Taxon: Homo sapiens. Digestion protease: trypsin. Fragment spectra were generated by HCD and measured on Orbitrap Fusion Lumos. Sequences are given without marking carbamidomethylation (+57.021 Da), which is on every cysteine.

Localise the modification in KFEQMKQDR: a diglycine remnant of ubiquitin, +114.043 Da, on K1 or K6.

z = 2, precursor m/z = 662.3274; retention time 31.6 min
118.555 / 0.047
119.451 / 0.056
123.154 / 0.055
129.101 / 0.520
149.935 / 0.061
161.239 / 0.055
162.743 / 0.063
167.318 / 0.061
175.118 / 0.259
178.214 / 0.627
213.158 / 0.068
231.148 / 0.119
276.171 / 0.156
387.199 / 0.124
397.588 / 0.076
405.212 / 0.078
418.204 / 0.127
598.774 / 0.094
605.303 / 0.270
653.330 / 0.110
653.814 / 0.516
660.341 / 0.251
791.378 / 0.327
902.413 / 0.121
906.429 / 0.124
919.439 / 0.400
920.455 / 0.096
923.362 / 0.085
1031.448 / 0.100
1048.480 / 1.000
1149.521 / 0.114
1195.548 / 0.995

Modified at K6: KFEQMK(gg)QDR. When tested against y6 at 919.439, y7 at 1048.480 and y8 at 1195.548, the placement at K6 holds and the placement at K1 does not.

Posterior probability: 99%
Fragment assignments: y1 at 175.118, y3 at 418.204, y4 at 660.341, y5 at 791.378, y6 at 919.439, y7 at 1048.480, y8 at 1195.548, b2 at 276.171, b3 at 405.212, b8 at 1149.521, y6-17 at 902.413, y7-17 at 1031.448, b3-18 at 387.199, parent-17(2+) at 653.814